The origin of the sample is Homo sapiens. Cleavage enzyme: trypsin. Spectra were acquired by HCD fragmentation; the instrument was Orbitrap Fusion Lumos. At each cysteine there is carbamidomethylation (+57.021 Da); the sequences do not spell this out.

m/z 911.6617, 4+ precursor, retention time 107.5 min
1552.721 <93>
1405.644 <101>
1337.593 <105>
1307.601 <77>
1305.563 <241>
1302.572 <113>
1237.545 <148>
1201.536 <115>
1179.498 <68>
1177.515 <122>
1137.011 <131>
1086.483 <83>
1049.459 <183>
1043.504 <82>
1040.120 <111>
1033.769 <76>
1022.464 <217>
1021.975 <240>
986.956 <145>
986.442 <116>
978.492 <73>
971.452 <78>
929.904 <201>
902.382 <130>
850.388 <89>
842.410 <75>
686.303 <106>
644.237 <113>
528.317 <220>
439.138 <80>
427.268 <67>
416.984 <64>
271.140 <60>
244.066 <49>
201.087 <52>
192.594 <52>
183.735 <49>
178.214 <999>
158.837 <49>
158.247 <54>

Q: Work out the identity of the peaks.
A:
y5 686.30
y7 +TD 902.38
y8 +F 1049.46
y9 +Q 1177.52
y10 +Q 1305.56
y14^2 929.90
y15^2 +I 986.44
y16^2 +A 1021.98
y17^2 +E 1086.48
y18^2 +T 1137.01
y19^2 +E 1201.54
b3 +AK[+114.0429]L 427.27
b4 +T 528.32
b7 +PGC 842.41
b8 +E 971.45
EA internal 201.09
PGCEAE internal 644.24

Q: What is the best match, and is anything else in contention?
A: AK[+114.0429]LTPGCEAEAETEAICFFVQQFTDMEHNR
P(correct): 99%

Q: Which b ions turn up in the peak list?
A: b3, b4, b7 and b8.